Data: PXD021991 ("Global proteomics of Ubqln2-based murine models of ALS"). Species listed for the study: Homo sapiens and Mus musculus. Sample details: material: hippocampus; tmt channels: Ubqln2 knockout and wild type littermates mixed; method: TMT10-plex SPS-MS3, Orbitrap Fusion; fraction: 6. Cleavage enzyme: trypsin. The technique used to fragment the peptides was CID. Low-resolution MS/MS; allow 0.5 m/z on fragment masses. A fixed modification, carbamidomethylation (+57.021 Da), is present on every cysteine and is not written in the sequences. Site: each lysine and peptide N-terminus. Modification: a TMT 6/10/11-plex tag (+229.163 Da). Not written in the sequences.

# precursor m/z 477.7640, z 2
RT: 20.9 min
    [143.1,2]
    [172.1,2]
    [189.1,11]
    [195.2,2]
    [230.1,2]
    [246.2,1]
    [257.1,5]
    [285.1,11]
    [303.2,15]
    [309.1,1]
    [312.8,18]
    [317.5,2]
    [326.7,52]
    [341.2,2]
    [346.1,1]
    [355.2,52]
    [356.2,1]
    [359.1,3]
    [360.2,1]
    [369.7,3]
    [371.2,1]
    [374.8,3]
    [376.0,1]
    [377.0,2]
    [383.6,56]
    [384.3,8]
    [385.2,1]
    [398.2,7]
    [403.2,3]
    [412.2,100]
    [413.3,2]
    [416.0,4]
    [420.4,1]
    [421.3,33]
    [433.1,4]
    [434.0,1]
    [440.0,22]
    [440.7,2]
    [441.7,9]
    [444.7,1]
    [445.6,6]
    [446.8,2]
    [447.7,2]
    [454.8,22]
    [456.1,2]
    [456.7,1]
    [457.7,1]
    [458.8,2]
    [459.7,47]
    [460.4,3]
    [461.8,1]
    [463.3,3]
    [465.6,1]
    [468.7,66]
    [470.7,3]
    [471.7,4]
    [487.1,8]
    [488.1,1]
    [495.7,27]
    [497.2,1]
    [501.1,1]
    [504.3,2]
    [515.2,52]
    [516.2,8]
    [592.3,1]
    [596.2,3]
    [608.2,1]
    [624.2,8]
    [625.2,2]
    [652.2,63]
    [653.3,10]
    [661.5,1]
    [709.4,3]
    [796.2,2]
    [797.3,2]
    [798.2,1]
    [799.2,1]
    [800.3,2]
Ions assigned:
189.1,y2 +GL
303.2,y4 +GG
440.0,y5 +H
596.2,y7 +GV
359.1,b1 +E
416.0,b2 +G
515.2,b3 +V
652.2,b4 +H
326.7,b4++
709.4,b5 +G
355.2,b5++
383.6,b6++ +G
412.2,b7++ +G
285.1,y4-H2O
398.2,b2-H2O
487.1,a3
624.2,a4
468.7,parent-H2O++
360.2,b1 13C
516.2,b3 13C
653.3,b4 13C
Proposed sequence: EGVHGGGL (0.99)
PTMs: only the fixed ones; Calculated monoisotopic mass: 953.5133 Da; Share of listed intensity explained: 68%; Bond coverage: 7 of 7